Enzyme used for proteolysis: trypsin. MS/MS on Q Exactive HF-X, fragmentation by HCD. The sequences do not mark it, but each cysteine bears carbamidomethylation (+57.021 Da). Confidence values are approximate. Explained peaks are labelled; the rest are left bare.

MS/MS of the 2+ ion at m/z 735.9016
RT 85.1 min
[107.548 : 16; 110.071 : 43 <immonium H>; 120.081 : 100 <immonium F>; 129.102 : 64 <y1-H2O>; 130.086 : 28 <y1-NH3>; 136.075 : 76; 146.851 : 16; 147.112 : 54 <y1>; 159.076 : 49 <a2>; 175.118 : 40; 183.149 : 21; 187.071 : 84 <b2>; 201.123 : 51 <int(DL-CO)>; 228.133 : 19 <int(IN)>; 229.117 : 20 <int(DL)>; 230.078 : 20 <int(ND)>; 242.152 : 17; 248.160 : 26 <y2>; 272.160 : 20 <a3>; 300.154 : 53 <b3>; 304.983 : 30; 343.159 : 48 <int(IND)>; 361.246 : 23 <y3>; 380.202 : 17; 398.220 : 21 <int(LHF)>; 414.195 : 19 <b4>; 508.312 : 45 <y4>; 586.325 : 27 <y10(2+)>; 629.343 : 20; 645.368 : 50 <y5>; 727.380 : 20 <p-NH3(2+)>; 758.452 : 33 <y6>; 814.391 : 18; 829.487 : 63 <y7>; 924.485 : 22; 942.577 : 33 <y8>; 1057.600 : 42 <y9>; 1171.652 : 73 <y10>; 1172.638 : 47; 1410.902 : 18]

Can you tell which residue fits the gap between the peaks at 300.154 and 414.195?
Subtraction gives 114.041, which matches the residue mass of asparagine (N) (114.043).

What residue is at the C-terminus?
Lysine, i.e. K.

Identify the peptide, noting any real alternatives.
DAINDLALHFLTK (prob. 0.99)